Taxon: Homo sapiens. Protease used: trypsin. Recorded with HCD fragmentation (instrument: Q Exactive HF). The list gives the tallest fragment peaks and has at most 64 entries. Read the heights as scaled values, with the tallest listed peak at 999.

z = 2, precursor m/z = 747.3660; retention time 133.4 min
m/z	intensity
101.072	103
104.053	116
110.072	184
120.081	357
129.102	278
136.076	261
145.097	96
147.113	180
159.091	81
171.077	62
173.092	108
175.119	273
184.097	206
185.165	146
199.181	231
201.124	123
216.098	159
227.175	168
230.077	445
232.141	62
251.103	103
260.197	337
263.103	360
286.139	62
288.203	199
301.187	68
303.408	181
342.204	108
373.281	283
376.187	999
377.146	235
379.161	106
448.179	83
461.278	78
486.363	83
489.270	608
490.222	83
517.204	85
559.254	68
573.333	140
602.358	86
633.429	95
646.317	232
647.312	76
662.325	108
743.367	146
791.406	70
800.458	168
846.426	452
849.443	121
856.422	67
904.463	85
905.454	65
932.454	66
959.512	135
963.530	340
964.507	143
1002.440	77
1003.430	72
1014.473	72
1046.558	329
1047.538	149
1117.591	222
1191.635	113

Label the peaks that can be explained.
* 120.08 = F immonium
* 175.12 = y1
* 230.08 = b2
* 232.14 = y2
* 286.14 = int(GVE)
* 377.15 = b3
* 448.18 = b4
* 490.22 = y4
* 517.20 = b5-H2O
* 646.32 = y6
* 846.43 = y8
* 905.45 = b9
* 959.51 = y9
* 1046.56 = y10
* 1117.59 = y11

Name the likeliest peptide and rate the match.
DNFASIVTGVEEGR
Est. probability: 99%

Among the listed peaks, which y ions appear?
y1, y2, y4, y6, y8, y9, y10 and y11.

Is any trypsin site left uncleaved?
It has none.